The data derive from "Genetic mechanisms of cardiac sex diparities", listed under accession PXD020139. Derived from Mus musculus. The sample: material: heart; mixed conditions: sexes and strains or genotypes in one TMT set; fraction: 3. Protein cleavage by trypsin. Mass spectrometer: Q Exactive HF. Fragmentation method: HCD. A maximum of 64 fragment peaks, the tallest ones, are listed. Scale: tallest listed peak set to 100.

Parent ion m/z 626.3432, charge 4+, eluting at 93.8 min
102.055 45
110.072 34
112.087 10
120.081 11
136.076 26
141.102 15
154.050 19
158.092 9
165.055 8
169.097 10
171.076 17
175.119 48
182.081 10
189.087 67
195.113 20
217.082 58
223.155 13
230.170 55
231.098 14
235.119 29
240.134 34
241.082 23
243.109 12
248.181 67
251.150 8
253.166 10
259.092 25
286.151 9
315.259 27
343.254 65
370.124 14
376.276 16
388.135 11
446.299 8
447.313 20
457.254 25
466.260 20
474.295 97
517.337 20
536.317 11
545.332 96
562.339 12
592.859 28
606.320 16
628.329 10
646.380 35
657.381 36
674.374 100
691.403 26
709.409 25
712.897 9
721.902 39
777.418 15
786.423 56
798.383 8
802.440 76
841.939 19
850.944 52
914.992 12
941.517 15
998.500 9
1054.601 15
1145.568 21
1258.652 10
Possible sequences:
  IMAEK(+229.16)EEEELLRPVTTTQR (fairly confident, 90%)
Formula: C104[13C]4H185N28[15N]O36S | Theoretical neutral mass: 2501.3362 Da | Error: +3.0 ppm | Cleavages seen: 8 of 18 | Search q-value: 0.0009 | Precursor neutral mass: 2501.344 Da | Stretches of unproven order: I1-E6, L11-R12, P13-V14, T15-Q18
Ions assigned: immonium E (102.055); immonium R-NH3 (112.087); y1-NH3 (158.092); y1 (175.119); cleaved tag (230.170); y2-NH3 (286.151); internal EEE-H2O (370.124); internal EEE (388.135); b6-H2O++ (457.254); b6++ (466.260); y9++ (536.317); y10++ (592.859); y5 (606.320); internal PVTTTQ (628.329); y11++ (657.381); y12-H2O++ (712.897); y12++ (721.902); y13-H2O++ (777.418); y13++ (786.423); y7 (802.440); y8-NH3 (941.517); y9-NH3 (1054.601)